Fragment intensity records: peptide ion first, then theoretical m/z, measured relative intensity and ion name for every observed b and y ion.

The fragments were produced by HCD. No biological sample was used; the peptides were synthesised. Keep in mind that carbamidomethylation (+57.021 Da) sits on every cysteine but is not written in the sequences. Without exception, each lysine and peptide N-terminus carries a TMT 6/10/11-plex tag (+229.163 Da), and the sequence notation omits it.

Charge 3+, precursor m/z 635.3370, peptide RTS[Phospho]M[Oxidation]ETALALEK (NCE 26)
[
193.639  2 b(1)^2+,
244.163  3 b(2)^2+,
253.163  2 y(2)^2+,
309.705  8 y(3)^2+,
327.662  9 b(3)^2+,
376.276  94 y(1),
386.271  3 b(1),
401.180  2 b(4)^2+,
465.701  30 b(5)^2+,
487.319  7 b(2),
505.318  96 y(2),
516.225  17 b(6)^2+,
551.744  50 b(7)^2+,
608.286  73 b(8)^2+,
618.402  100 y(3),
625.847  5 y(9)^2+,
643.804  76 b(9)^2+,
689.440  95 y(4),
700.346  12 b(10)^2+,
802.524  33 y(5),
873.561  20 y(6),
974.608  11 y(7),
1103.651  4 y(8)
]

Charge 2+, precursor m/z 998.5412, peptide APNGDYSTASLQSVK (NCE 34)
[
301.207  100 b(1),
376.276  67 y(1),
475.344  20 y(2),
512.303  10 b(3),
562.376  41 y(3),
569.324  3 b(4),
684.351  60 b(5),
690.435  25 y(4),
803.519  14 y(5),
847.415  12 b(6),
848.441  31 y(14)^2+,
890.551  26 y(6),
934.447  9 b(7),
961.588  15 y(7),
1035.495  10 b(8),
1062.636  13 y(8),
1106.532  11 b(9),
1149.668  14 y(9),
1193.564  12 b(10),
1306.648  6 b(11),
1312.731  30 y(10),
1427.758  4 y(11),
1434.706  9 b(12),
1484.779  4 y(12),
1521.738  5 b(13),
1620.807  4 b(14),
1695.875  21 y(14)
]

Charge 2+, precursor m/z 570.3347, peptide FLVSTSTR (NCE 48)
[
175.119  87 y(1),
276.167  14 y(2),
363.199  13 y(3),
377.239  100 b(1),
464.246  7 y(4),
490.323  96 b(2),
551.278  9 y(5),
589.391  41 b(3),
650.347  11 y(6),
676.423  18 b(4),
763.431  10 y(7),
777.471  3 b(5)
]

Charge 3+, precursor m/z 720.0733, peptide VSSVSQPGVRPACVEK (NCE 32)
[
329.239  60 b(1),
376.276  35 y(1),
382.712  2 y(4)^2+,
416.271  16 b(2),
466.757  16 y(6)^2+,
503.303  18 b(3),
505.318  16 y(2),
594.342  2 y(8)^2+,
602.371  24 b(4),
604.387  11 y(3),
613.856  65 b(10)^2+,
622.853  2 y(9)^2+,
671.379  47 y(10)^2+,
689.403  20 b(5),
697.901  4 b(12)^2+,
735.408  9 y(11)^2+,
764.417  13 y(4),
777.917  4 b(13)^2+,
778.924  33 y(12)^2+,
817.462  47 b(6),
827.451  4 b(14)^2+,
828.459  13 y(13)^2+,
835.455  5 y(5),
871.975  22 y(14)^2+,
891.972  22 b(15)^2+,
915.491  100 y(15)^2+,
932.507  60 y(6),
971.536  5 b(8),
1070.604  5 b(9),
1341.751  4 y(10)
]

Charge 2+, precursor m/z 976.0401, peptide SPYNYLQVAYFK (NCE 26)
[
317.202  53 b(1),
376.276  36 y(1),
523.344  25 y(2),
577.318  7 b(3),
686.407  27 y(3),
691.361  14 b(4),
757.445  41 y(4),
817.943  24 y(11)^2+,
854.425  17 b(5),
856.513  24 y(5),
967.509  100 b(6),
984.572  24 y(6),
1095.567  21 b(7),
1097.656  16 y(7),
1194.636  26 b(8),
1260.719  12 y(8),
1265.673  21 b(9),
1374.762  6 y(9),
1428.736  15 b(10),
1575.804  11 b(11),
1634.878  32 y(11)
]

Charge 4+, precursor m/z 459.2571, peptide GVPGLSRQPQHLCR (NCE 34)
[
175.119  21 y(1),
224.620  1 y(3)^2+,
287.192  18 b(1),
293.150  22 y(4)^2+,
335.150  29 y(2),
386.260  100 b(2),
394.537  5 y(9)^3+,
405.706  5 y(6)^2+,
432.231  6 y(10)^3+,
448.234  58 y(3),
448.779  20 b(7)^2+,
451.239  5 y(11)^3+,
462.932  8 b(11)^3+,
483.590  23 y(12)^3+,
512.809  50 b(8)^2+,
540.334  70 b(4),
547.785  6 y(8)^2+,
561.335  6 b(9)^2+,
585.293  47 y(4),
591.301  54 y(9)^2+,
625.364  70 b(10)^2+,
647.844  16 y(10)^2+,
653.418  3 b(5),
676.354  45 y(11)^2+,
693.894  7 b(11)^2+,
713.351  4 y(5),
724.881  17 y(12)^2+,
810.404  7 y(6)
]

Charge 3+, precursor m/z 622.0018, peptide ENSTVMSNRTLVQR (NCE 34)
[
175.119  100 y(1),
359.213  12 b(1),
661.335  25 b(4),
731.880  12 b(11)^2+,
760.404  12 b(5),
781.414  25 b(12)^2+,
845.443  25 b(13)^2+
]

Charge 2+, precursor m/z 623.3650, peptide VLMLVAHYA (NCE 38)
[
253.118  12 y(2),
329.239  36 b(1),
390.177  20 y(3),
442.323  19 b(2),
461.214  4 y(4),
497.309  10 b(7)^2+,
573.363  46 b(3),
578.841  3 b(8)^2+,
686.447  87 b(4),
785.516  73 b(5),
856.553  100 b(6)
]

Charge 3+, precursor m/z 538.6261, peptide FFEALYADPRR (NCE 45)
[
166.114  2 y(2)^2+,
175.119  52 y(1),
214.640  100 y(3)^2+,
331.220  1 y(2),
377.239  24 b(1),
389.204  1 y(6)^2+,
428.273  21 y(3),
524.307  17 b(2),
614.337  1 y(5),
653.350  37 b(3),
724.387  21 b(4),
837.471  5 b(5)
]

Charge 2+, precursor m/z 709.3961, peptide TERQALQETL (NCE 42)
[
132.102  33 y(1),
233.150  51 y(2),
331.218  20 b(1),
362.192  2 y(3),
408.232  46 b(5)^2+,
460.260  29 b(2),
464.774  39 b(6)^2+,
490.251  1 y(4),
528.804  100 b(7)^2+,
593.325  64 b(8)^2+,
616.362  28 b(3),
643.849  15 b(9)^2+,
744.420  8 b(4),
815.457  13 b(5),
928.541  20 b(6),
958.532  10 y(8),
1056.600  9 b(7),
1087.574  7 y(9),
1185.642  4 b(8)
]

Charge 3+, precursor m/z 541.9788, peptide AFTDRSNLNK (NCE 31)
[
301.207  22 b(1),
302.205  6 y(3)^2+,
376.276  56 y(1),
410.729  36 b(5)^2+,
448.276  14 b(2),
454.245  8 b(6)^2+,
480.793  100 y(6)^2+,
490.319  58 y(2),
511.267  14 b(7)^2+,
538.307  11 y(7)^2+,
549.323  14 b(3),
567.809  6 b(8)^2+,
588.830  11 y(8)^2+,
603.403  25 y(3),
624.830  19 b(9)^2+,
662.365  39 y(9)^2+,
664.350  67 b(4),
804.478  25 y(5)
]

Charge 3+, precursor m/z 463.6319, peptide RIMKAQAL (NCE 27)
[
132.102  100 y(1),
193.639  18 b(1)^2+,
203.139  75 y(2),
494.331  20 b(4)^2+,
529.849  67 b(5)^2+,
593.878  94 b(6)^2+,
629.397  45 b(7)^2+,
630.396  37 b(3)
]

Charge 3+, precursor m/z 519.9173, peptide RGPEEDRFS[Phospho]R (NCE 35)
[
175.119  61 y(1),
193.639  7 b(1)^2+,
222.150  13 b(2)^2+,
335.198  45 b(4)^2+,
386.271  17 b(1),
399.719  38 b(5)^2+,
457.232  100 b(6)^2+,
535.283  30 b(7)^2+,
608.817  23 b(8)^2+,
669.388  35 b(4),
798.431  47 b(5),
913.458  31 b(6)
]

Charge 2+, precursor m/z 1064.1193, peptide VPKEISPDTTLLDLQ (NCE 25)
[
260.160  1 y(2),
329.239  22 b(1),
488.271  1 y(4),
662.897  21 b(8)^2+,
713.421  5 b(9)^2+,
763.945  13 b(10)^2+,
783.549  1 b(3),
820.487  34 b(11)^2+,
877.029  42 b(12)^2+,
900.004  2 y(14)^2+,
912.592  3 b(4),
934.543  100 b(13)^2+,
991.085  44 b(14)^2+,
1015.531  3 y(9),
1025.676  6 b(5),
1102.563  1 y(10),
1112.708  7 b(6),
1324.788  2 b(8),
1799.000  1 y(14)
]